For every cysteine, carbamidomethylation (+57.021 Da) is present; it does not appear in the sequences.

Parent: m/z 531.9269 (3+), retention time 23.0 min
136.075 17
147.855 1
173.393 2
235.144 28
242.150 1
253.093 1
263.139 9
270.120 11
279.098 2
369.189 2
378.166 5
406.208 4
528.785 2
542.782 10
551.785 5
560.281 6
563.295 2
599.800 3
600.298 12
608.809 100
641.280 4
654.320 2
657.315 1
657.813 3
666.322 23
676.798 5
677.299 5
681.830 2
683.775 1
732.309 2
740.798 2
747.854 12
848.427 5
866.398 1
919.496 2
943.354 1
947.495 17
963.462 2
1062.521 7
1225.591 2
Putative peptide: VYDPPRPDGEVVHN
P(correct): 99%
Molecular formula: C70H104N20O23; Calculated monoisotopic mass: 1592.7583 Da; Explained intensity: 76%; Peptide ends: one end was not made by the enzyme
Marked peaks: 136.08 immonium Y, 235.14 a2, 253.09 y2-NH3, 263.14 b2, 270.12 y2, 279.10 int(YD), 369.19 y3, 378.17 b3, 406.21 y11+++, 560.28 y10++, 563.30 int(PPRPD), 599.80 y11-H2O++, 600.30 y11-NH3++, 608.81 y11++, 654.32 y6, 657.32 y12-H2O++, 657.81 y12-NH3++, 666.32 y12++, 747.85 y13++, 866.40 y8, 1225.59 b11

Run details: The analysed material came from Ferrimicrobium acidiphilum DSM 19497. Conditions of this sample: run type: fraction series; strain: DSM 19497; material: cells; fraction: basic reverse phase fraction 05. The protease here was trypsin. The instrument was Orbitrap Fusion, and the fragmentation method was HCD.